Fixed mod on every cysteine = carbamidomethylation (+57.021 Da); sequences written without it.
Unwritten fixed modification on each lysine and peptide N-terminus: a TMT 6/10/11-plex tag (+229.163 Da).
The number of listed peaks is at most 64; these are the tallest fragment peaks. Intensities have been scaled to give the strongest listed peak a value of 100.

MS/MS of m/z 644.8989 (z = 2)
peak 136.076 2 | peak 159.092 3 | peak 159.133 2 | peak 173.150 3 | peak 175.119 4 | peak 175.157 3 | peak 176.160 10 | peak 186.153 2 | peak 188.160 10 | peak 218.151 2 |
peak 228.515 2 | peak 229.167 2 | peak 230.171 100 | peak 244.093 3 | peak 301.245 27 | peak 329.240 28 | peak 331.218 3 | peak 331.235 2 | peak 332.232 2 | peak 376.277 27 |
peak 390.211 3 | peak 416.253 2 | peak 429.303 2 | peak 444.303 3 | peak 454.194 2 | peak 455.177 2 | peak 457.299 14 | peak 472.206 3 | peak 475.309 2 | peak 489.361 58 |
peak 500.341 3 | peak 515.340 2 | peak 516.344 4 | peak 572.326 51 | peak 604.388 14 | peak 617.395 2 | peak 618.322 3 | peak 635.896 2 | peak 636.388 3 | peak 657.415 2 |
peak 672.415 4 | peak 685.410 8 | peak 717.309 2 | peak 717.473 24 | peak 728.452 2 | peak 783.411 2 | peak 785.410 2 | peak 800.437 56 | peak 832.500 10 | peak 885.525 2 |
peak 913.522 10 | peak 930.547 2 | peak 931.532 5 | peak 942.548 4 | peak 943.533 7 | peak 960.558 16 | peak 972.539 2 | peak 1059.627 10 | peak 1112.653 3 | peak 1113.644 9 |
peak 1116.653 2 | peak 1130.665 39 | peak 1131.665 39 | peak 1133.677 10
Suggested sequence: VQDLDLK, probability 99%
Modifications: only the fixed ones | Monoisotopic mass: 1287.7804 Da | Matched intensity: 69% | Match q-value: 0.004 | Source protein: Phosphoglycerate kinase (PGK1, P00560) | Position in protein: 9-15 | Peptide ends: one end was not made by the enzyme
Annotation: 230.171 cleaved tag; 244.093 QD internal; 301.245 a1; 329.240 b1; 376.277 y1; 429.303 a2; 457.299 b2; 472.206 QDLD internal; 489.361 y2; 572.326 b3; 604.388 y3; 635.896 precursor-H2O(2+); 636.388 precursor-NH3(2+); 657.415 a4; 685.410 b4; 717.473 y4; 783.411 b5-NH3; 800.437 b5; 832.500 y5; 885.525 a6; 913.522 b6; 942.548 y6-H2O; 943.533 y6-NH3; 960.558 y6

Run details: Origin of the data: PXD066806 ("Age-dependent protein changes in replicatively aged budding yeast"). Sample source (organism): Saccharomyces cerevisiae. The digesting enzyme was trypsin. Recorded on Q Exactive.